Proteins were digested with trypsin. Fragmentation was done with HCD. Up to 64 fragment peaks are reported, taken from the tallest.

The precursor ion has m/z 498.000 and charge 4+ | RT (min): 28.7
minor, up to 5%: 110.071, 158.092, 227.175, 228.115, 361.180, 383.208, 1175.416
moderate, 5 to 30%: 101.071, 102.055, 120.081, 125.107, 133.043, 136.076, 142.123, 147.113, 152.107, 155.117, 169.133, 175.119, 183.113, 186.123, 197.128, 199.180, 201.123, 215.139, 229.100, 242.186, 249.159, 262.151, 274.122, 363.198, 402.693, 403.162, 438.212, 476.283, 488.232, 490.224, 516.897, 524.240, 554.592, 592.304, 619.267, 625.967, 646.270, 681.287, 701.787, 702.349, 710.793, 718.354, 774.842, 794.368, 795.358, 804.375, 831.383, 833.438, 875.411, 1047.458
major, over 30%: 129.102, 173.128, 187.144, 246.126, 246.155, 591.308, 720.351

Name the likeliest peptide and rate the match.
LTILKEEDGDAGKEEDAR - firm

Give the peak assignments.
175.119 [y1] | 246.155 [y2] | 361.180 [y3] | 490.224 [y4] | 619.267 [y5] | 804.375 [y7] | 402.693 [y7(2+)] | 875.411 [y8] | 438.212 [y8(2+)] | 1047.458 [y10] | 524.240 [y10(2+)] | 646.270 [y12(2+)] | 710.793 [y13(2+)] | 774.842 [y14(2+)] | 516.897 [y14(3+)] | 831.383 [y15(2+)] | 554.592 [y15(3+)] | 625.967 [y17(3+)] | 215.139 [b2] | 158.092 [y1-NH3] | 701.787 [y13-H2O(2+)] | 197.128 [b2-H2O] | 187.144 [a2] | 102.055 [immonium E]

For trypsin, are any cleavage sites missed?
Yes: after K5 and K13 (2 in all).